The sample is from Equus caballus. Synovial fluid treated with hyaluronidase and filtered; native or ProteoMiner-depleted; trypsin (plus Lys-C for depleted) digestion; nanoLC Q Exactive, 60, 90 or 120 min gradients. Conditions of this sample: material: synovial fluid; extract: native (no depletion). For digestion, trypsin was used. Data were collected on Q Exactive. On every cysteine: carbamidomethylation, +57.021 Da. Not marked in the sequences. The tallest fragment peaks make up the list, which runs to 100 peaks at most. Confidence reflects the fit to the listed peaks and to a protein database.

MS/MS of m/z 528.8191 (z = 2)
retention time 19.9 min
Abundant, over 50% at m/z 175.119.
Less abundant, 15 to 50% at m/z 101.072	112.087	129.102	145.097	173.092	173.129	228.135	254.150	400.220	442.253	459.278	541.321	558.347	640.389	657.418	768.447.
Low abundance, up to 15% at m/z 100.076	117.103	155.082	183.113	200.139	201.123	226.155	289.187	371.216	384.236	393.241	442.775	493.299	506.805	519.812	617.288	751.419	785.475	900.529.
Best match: ATVQVVAGRR (firm)
Mods: none
Precursor error: +3.5 ppm
Backbone bonds with an ion: 7 of 9
Organism: Equus caballus
Fragment matches: [(175.119, "y1"), (254.150, "b3-H2O"), (228.135, "int VQ"), (173.092, "b2"), (640.389, "y6-NH3"), (541.321, "y5-NH3"), (145.097, "a2"), (558.347, "y5"), (101.072, "Imm-Q"), (657.418, "y6"), (400.220, "b4"), (173.129, "int TV-CO"), (442.253, "y4-NH3"), (768.447, "y7-NH3"), (112.087, "Imm-R-NH3"), (459.278, "y4"), (155.082, "b2-H2O"), (442.775, "y8++"), (393.241, "y7++"), (384.236, "int VAGR"), (200.139, "int VQ-CO"), (493.299, "y9++"), (785.475, "y7"), (371.216, "y3-NH3"), (201.123, "int TV"), (519.812, "p-H2O++"), (183.113, "int TV-H2O")]